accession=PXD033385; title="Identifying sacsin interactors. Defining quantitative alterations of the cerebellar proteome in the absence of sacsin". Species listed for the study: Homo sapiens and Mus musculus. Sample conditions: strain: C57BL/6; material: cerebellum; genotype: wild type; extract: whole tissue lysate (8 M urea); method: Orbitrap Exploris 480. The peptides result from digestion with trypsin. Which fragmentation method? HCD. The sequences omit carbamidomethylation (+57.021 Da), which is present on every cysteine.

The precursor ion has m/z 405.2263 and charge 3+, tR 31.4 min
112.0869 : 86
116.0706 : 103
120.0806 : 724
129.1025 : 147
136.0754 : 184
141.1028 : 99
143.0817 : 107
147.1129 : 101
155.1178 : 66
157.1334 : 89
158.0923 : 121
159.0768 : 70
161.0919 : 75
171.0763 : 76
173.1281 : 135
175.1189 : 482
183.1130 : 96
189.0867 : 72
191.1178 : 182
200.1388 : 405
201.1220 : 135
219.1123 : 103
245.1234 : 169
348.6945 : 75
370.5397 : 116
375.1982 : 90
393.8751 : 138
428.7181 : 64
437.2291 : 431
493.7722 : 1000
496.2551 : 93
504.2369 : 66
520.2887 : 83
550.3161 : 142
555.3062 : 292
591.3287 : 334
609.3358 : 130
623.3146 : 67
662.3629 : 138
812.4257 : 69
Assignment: NLLNRVEAER
Confidence in the match: very high, 99%
Molecular formula: C50H88N18O17
Theoretical neutral mass: 1212.6575 Da
Precursor error: -0.3 ppm
Share of listed intensity explained: 42%
Neutral mass: 1212.657 Da
Residues the ladder does not order: N4-V6, A8-E9
Annotation: y1 at 175.12, y3 at 375.20, y4 at 504.24, y7(2+) at 437.23, y8(2+) at 493.77, y9(2+) at 550.32, b9(2+) at 520.29, y1-NH3 at 158.09, y7-NH3(2+) at 428.72, a2 at 200.14, Imm-R-NH3 at 112.09